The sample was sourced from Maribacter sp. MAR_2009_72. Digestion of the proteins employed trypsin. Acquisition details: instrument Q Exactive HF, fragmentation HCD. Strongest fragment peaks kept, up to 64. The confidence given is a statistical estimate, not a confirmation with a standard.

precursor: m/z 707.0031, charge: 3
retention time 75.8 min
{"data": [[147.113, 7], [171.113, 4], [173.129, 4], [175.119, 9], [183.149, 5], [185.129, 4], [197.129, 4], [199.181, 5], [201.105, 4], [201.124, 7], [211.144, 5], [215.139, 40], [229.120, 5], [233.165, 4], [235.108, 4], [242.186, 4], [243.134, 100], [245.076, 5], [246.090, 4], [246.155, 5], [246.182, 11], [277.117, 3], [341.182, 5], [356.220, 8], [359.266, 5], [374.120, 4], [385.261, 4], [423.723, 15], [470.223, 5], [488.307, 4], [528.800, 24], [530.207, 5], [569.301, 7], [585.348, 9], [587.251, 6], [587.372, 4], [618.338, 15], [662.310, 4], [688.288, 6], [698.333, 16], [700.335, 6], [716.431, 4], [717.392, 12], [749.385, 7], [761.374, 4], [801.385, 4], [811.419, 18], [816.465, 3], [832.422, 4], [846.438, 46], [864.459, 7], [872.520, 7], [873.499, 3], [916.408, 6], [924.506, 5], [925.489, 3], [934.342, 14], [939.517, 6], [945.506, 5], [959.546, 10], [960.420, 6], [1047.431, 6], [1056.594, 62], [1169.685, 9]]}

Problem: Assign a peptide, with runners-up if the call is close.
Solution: MNVDDLLDEEVPMTEQIK (0.99)

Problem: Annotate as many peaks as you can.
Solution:
y1 147.11
y2-H2O 242.19
b2 246.09
y7++ 423.72
y6 749.39
b7 801.39
y7 846.44
b8 916.41
y8 945.51

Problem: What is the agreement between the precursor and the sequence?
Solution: Theory gives m/z 707.0026; the error is then +0.7 ppm.

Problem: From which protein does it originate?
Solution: Protein TonB (SAMN05192540_1766, A0A1H4MXN9, Maribacter dokdonensis), residues 49 to 66 (not unique: other genes encoding it, 2).